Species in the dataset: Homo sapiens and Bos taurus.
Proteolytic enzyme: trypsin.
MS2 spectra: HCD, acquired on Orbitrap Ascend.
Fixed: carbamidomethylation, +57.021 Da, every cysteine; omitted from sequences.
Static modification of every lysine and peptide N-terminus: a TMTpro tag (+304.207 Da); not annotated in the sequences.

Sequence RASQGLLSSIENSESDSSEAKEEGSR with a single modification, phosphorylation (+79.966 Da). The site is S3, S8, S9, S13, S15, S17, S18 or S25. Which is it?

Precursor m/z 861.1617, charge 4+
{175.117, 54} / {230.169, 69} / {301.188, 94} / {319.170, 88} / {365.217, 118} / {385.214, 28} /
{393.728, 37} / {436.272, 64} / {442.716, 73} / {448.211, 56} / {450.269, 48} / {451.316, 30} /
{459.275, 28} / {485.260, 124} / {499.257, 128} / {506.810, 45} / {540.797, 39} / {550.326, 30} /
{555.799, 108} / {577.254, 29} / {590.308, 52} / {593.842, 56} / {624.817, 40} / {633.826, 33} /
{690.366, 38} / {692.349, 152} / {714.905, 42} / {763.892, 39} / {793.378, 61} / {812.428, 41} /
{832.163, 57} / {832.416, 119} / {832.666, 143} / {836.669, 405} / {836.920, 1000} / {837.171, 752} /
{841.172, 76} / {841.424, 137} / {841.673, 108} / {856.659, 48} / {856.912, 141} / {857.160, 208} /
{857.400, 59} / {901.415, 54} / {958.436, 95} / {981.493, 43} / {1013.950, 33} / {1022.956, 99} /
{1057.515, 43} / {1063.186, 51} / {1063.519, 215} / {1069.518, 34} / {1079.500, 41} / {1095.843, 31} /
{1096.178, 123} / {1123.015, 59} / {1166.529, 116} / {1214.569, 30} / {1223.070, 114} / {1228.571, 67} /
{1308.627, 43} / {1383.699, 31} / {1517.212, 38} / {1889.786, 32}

With the modification on S3 there is a fit to b6 2+ at 499.257, y19 2+ at 1166.529 and y20 2+ at 1223.070; with it on S8 there is not. Looking at b6 2+ at 499.257, y19 2+ at 1166.529 and y20 2+ at 1223.070, the match is with S3, not with S9. When tested against b6 2+ at 499.257, y19 2+ at 1166.529 and y20 2+ at 1223.070, the placement at S3 holds and the placement at S13 does not. Modified at S3: RAS[+79.9663]QGLLSSIENSESDSSEAKEEGSR.

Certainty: 0.99
Assignments:
175.117	y1
301.188	b3-H3PO4 2+
319.170	y3
365.217	b4-H3PO4 2+
393.728	b5-H3PO4 2+
442.716	b5 2+
448.211	y4
450.269	b6-H3PO4 2+
499.257	b6 2+
506.810	b7-H3PO4 2+
540.797	y7 2+
550.326	b8-H3PO4 2+
555.799	b7 2+
577.254	y5
590.308	b8-H2O 2+
593.842	b9-H3PO4 2+
633.826	b9-H2O 2+
690.366	b10-H2O 2+
692.349	y10 2+
714.905	b11-H3PO4 2+
763.892	b11 2+
793.378	y12 2+
836.669	precursor-H3PO4 4+
836.920	precursor-H3PO4 4+ 13C
837.171	precursor-H3PO4 4+ 13C2
856.659	precursor-H2O 4+
856.912	precursor-NH3 4+
857.160	precursor-NH3 4+ 13C
901.415	y14 2+
958.436	y15 2+
1013.950	y16-H2O 2+
1022.956	y16 2+
1079.500	y17 2+
1123.015	y18 2+
1166.529	y19 2+
1223.070	y20 2+
1383.699	y10